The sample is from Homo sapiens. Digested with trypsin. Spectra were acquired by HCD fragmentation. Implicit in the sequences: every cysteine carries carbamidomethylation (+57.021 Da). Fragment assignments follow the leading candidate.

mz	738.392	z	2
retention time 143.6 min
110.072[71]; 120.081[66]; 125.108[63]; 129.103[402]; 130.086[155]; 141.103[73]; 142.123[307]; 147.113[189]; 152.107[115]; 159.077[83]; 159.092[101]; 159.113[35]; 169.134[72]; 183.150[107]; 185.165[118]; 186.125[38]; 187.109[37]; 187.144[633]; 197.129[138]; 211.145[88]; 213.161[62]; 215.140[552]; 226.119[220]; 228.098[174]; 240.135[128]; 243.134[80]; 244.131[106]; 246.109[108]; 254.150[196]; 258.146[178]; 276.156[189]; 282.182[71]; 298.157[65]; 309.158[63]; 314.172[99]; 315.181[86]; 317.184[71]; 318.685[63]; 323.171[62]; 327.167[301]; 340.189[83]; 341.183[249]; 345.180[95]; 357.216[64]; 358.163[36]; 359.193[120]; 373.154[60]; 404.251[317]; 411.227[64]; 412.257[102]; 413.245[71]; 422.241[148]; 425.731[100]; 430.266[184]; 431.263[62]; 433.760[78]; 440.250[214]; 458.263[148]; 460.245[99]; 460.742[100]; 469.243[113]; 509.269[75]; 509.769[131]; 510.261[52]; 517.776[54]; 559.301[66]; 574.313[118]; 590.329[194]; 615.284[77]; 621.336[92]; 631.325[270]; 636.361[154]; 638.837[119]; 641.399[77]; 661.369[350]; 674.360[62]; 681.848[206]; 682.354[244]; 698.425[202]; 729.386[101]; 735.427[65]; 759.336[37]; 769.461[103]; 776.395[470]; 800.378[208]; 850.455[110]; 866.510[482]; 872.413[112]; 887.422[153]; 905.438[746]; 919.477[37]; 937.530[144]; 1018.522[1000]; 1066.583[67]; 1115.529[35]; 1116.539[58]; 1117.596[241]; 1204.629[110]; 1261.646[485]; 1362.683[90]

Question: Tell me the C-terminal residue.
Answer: K, that is, lysine.

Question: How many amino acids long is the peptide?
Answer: Length: 13 residues.

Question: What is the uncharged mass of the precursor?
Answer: With 1.00728 as the proton mass, (m/z − 1.00728) × 2 = 1474.769 Da.

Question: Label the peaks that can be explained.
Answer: 129.103 is y1-H2O; 130.086 is y1-NH3; 147.113 is y1; 159.077 is int. TG; 159.092 is W immonium; 159.113 is int. SV-CO; 185.165 is int. VL-CO; 187.109 is int. SV; 187.144 is a2; 197.129 is b2-H2O; 213.161 is int. VL; 215.140 is b2; 226.119 is int. GSV-H2O; 228.098 is int. TGS-H2O; 243.134 is int. LE; 244.131 is int. GSV; 246.109 is int. TGS; 254.150 is b3-H2O; 258.146 is y2-H2O; 276.156 is y2; 315.181 is int. WK; 341.183 is b4-H2O; 345.180 is int. TGSV; 357.216 is int. GSVL; 358.163 is int. LED; 359.193 is b4; 373.154 is int. DAW; 404.251 is y3; 430.266 is a5; 440.250 is b5-H2O; 458.263 is b5; 509.769 is y8^2+; 559.301 is y9^2+; 590.329 is y4; 631.325 is y11^2+; 661.369 is y5; 681.848 is y12^2+; 682.354 is y12^2+ isotope; 729.386 is precursor-H2O^2+; 776.395 is y6; 887.422 is y7-H2O; 905.438 is y7; 1018.522 is y8; 1117.596 is y9; 1204.629 is y10; 1261.646 is y11; 1362.683 is y12

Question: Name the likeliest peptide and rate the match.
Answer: LTGSVLEDAWKEK
Certainty: secure

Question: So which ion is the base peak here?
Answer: m/z 1018.522 is assigned as y8, that is, the last 8 residues (LEDAWKEK), charge 1+.

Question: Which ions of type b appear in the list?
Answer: b2, b4 and b5.

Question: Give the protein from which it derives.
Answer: Polyadenylate-binding protein-interacting protein 1 (PAIP1, Q9H074), residues 325 to 337.

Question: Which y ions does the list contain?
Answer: y1, y2, y3, y4, y5, y6, y7, y8, y9, y10, y11 and y12.